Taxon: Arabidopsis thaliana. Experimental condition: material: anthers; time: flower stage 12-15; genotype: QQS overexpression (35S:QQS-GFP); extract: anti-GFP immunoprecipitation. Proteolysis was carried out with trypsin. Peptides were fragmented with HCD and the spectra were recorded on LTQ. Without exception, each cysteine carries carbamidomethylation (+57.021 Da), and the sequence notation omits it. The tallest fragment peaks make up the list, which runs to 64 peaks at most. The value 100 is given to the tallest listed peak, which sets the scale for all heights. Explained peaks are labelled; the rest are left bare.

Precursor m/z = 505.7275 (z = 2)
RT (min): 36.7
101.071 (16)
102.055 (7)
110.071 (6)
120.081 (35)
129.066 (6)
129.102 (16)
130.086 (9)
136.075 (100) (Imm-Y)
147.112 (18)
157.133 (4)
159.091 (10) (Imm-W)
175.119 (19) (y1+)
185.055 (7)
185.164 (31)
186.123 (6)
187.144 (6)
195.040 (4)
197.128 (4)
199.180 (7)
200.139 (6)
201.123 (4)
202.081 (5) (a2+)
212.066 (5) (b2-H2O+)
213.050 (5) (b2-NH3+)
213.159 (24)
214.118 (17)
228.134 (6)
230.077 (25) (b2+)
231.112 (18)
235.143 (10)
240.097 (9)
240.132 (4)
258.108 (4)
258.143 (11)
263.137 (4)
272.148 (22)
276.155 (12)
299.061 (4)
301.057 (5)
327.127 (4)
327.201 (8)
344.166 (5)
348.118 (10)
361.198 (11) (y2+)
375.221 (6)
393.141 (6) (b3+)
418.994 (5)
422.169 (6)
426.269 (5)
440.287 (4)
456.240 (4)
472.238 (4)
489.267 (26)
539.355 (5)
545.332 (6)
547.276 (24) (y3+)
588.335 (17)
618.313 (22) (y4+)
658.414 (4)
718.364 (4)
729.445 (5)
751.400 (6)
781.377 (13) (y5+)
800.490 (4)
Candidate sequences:
  DNYAWWR [probable]
Molecular formula: C48H59N13O12
Theoretical neutral mass: 1009.4406 Da
Precursor mass error: -0.2 ppm
Share of listed intensity explained: 34%
Likely also present: VPHANQAAALIDAVK [z=3] - y1+ 147.112 | b2+ 197.128 | y5+ 545.332 | y6+ 658.414 | b7+ 718.364 | y7+ 729.445 | y8+ 800.490